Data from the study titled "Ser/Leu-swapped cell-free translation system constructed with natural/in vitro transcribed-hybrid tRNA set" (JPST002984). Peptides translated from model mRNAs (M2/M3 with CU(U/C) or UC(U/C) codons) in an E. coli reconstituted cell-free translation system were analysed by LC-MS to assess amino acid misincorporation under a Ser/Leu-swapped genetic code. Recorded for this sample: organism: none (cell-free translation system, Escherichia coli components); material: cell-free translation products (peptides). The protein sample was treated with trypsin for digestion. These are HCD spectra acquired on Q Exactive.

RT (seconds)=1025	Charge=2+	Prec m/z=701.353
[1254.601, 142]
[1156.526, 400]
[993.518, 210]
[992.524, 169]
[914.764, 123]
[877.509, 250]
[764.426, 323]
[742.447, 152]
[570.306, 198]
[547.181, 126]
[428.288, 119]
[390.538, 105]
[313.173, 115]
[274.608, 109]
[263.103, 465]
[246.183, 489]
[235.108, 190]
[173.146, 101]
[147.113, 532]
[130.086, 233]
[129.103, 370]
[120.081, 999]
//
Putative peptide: FDFDLPVGKDVK plus a sodium ion in place of a proton (+21.982 Da), site not determined
Est. probability: 0.90
Other possibilities: none in contention
Precursor neutral mass: 1400.691 Da
Assigned peaks:
m/z 147.113: y1
m/z 246.183: y2
m/z 764.426: y7
m/z 877.509: y8
m/z 992.524: y9
m/z 570.306: y10^2
m/z 263.103: b2
m/z 1156.526: b10
m/z 129.103: y1-H2O
m/z 130.086: y1-NH3
m/z 235.108: a2
m/z 120.081: imm(F)